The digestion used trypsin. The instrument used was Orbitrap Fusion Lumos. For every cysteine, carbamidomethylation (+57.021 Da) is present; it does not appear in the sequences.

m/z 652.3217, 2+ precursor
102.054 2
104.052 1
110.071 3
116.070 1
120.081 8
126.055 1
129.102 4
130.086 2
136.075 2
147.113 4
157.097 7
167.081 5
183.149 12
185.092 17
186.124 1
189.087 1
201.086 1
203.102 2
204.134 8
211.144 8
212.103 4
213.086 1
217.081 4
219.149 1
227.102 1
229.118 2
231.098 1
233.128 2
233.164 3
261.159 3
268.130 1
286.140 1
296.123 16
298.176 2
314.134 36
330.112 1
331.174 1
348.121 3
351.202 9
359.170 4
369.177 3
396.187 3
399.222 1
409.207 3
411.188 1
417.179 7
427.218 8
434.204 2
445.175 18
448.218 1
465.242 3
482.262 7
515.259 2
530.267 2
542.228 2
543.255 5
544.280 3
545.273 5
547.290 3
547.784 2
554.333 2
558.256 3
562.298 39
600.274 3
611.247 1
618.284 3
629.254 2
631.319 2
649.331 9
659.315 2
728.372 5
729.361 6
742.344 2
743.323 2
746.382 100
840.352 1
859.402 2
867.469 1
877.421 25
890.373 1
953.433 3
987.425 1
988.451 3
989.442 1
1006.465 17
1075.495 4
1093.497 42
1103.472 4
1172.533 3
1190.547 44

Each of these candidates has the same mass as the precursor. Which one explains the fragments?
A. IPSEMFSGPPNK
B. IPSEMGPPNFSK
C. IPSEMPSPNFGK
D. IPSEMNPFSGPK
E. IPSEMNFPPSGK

IPSEMPSPNFGK (C). Per candidate, the matched b and y ions number 11 for A, 10 for B, 17 for C, 10 for D and 11 for E.

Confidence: high
Interpreted peaks: 102.05 = Imm-E | 104.05 = Imm-M | 120.08 = Imm-F | 129.10 = y1-H2O | 130.09 = y1-NH3 | 147.11 = y1 | 157.10 = internal PS-CO | 167.08 = internal PS-H2O | 183.15 = a2 | 185.09 = internal PS | 186.12 = y2-H2O | 189.09 = internal SE-CO | 204.13 = y2 | 211.14 = b2 | 212.10 = internal PN | 217.08 = internal SE | 296.12 = internal PSE-H2O | 298.18 = b3 | 314.13 = internal PSE | 330.11 = internal SEM-H2O | 348.12 = internal SEM | 351.20 = y3 | 359.17 = internal PNF | 396.19 = internal PSPN | 399.22 = a4 | 409.21 = b4-H2O | 427.22 = b4 | 445.18 = internal PSEM | 448.22 = y4-NH3 | 465.24 = y4 | 530.27 = a5 | 542.23 = internal PSEMP | 543.26 = internal PSPNF | 545.27 = y5-NH3 | 558.26 = b5 | 562.30 = y5 | 600.27 = internal PSPNFG | 629.25 = internal PSEMPS | 631.32 = y6-H2O | 649.33 = y6 | 728.37 = y7-H2O | 729.36 = y7-NH3 | 742.34 = b7 | 746.38 = y7 | 877.42 = y8 | 953.43 = b9 | 988.45 = y9-H2O | 989.44 = y9-NH3 | 1006.47 = y9 | 1075.50 = y10-H2O | 1093.50 = y10 | 1172.53 = y11-H2O | 1190.55 = y11